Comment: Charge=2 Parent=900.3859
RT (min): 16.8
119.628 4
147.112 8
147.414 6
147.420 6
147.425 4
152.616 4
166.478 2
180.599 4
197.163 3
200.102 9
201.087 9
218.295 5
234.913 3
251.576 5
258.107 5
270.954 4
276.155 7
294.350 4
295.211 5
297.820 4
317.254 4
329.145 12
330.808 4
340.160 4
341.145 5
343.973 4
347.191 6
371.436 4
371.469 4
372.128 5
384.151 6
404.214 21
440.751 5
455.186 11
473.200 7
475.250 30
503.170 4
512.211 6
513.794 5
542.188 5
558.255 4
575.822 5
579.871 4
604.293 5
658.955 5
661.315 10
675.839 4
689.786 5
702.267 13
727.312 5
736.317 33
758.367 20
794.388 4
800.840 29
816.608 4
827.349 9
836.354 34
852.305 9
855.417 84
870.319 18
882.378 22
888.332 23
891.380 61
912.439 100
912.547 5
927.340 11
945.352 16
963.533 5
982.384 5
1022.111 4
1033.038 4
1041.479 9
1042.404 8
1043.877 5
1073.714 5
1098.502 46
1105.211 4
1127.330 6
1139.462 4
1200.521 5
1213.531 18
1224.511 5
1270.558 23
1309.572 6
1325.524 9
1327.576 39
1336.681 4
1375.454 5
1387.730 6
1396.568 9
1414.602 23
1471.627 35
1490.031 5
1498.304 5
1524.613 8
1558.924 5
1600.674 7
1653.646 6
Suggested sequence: GAAEGSGGDGEGPPGEAGAEK, 0.99
Mods: none | Elemental formula: C71H110N22O33 | Precursor error: -1.8 ppm | Share of listed intensity explained: 76% | Cleavages seen: 19 of 20
Matched peaks:
* 147.112 = y1
* 200.102 = b3
* 201.087 = int. AE
* 258.107 = int. AEG
* 276.155 = y2
* 329.145 = b4
* 341.145 = int. GEGP
* 347.191 = y3
* 404.214 = y4
* 455.186 = b6-18
* 473.200 = b6
* 475.250 = y5
* 512.211 = b7-18
* 604.293 = y6
* 661.315 = y7
* 702.267 = b9
* 727.312 = y17-18^2
* 736.317 = y17^2
* 758.367 = y8
* 800.840 = y18^2
* 827.349 = y19-18^2
* 836.354 = y19^2
* 855.417 = y9
* 870.319 = b11-18
* 888.332 = b11
* 891.380 = parent-18^2
* 912.439 = y10
* 927.340 = b12-18
* 945.352 = b12
* 1041.479 = y11
* 1042.404 = b13
* 1098.502 = y12
* 1139.462 = b14
* 1213.531 = y13
* 1270.558 = y14
* 1309.572 = y15-18
* 1325.524 = b16
* 1327.576 = y15
* 1396.568 = b17
* 1414.602 = y16
* 1471.627 = y17
* 1524.613 = b19
* 1600.674 = y18
* 1653.646 = b20

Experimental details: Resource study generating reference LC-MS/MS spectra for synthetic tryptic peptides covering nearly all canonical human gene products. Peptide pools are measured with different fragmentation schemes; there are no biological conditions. Conditions of this sample: run type: standard. The experiment used HCD for fragmentation. These are synthetic peptides, not a digest.